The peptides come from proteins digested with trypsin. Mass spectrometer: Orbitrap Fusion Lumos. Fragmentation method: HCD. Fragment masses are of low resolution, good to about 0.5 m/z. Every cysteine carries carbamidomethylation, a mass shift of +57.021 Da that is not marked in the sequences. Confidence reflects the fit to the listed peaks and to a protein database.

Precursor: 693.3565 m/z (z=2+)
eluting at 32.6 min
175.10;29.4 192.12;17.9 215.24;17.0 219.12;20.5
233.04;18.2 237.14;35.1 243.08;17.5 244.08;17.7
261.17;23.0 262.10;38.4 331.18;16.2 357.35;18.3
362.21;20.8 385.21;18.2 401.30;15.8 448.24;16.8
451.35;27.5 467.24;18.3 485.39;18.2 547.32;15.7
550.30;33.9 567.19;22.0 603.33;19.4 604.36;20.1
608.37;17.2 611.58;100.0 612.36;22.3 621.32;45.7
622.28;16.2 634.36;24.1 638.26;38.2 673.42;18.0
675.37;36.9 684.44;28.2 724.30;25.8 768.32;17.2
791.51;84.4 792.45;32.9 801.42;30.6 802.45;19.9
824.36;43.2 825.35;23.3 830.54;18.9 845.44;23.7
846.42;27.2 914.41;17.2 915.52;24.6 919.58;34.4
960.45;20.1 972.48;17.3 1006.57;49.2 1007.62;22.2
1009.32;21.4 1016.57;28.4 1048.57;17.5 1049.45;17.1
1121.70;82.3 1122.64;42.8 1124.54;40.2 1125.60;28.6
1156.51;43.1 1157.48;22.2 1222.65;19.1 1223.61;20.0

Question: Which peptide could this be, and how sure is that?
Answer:
1. YTDSQVAAVYLR | near certain, 99%

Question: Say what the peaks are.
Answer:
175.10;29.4[y1] 192.12;17.9[unassigned] 215.24;17.0[unassigned] 219.12;20.5[unassigned]
233.04;18.2[unassigned] 237.14;35.1[a2] 243.08;17.5[unassigned] 244.08;17.7[unassigned]
261.17;23.0[unassigned] 262.10;38.4[unassigned] 331.18;16.2[unassigned] 357.35;18.3[unassigned]
362.21;20.8[b3-18] 385.21;18.2[unassigned] 401.30;15.8[unassigned] 448.24;16.8[unassigned]
451.35;27.5[y3] 467.24;18.3[b4] 485.39;18.2[unassigned] 547.32;15.7[unassigned]
550.30;33.9[y4] 567.19;22.0[a5] 603.33;19.4[y5-18] 604.36;20.1[y5-17]
608.37;17.2[unassigned] 611.58;100.0[unassigned] 612.36;22.3[unassigned] 621.32;45.7[y5]
622.28;16.2[y5 13C] 634.36;24.1[unassigned] 638.26;38.2[unassigned] 673.42;18.0[unassigned]
675.37;36.9[y6-17] 684.44;28.2[precursor-18^2] 724.30;25.8[unassigned] 768.32;17.2[unassigned]
791.51;84.4[y7] 792.45;32.9[y7 13C] 801.42;30.6[unassigned] 802.45;19.9[unassigned]
824.36;43.2[unassigned] 825.35;23.3[unassigned] 830.54;18.9[unassigned] 845.44;23.7[unassigned]
846.42;27.2[unassigned] 914.41;17.2[unassigned] 915.52;24.6[unassigned] 919.58;34.4[y8]
960.45;20.1[unassigned] 972.48;17.3[unassigned] 1006.57;49.2[y9] 1007.62;22.2[y9 13C]
1009.32;21.4[unassigned] 1016.57;28.4[unassigned] 1048.57;17.5[unassigned] 1049.45;17.1[unassigned]
1121.70;82.3[y10] 1122.64;42.8[y10 13C] 1124.54;40.2[unassigned] 1125.60;28.6[unassigned]
1156.51;43.1[unassigned] 1157.48;22.2[unassigned] 1222.65;19.1[y11] 1223.61;20.0[unassigned]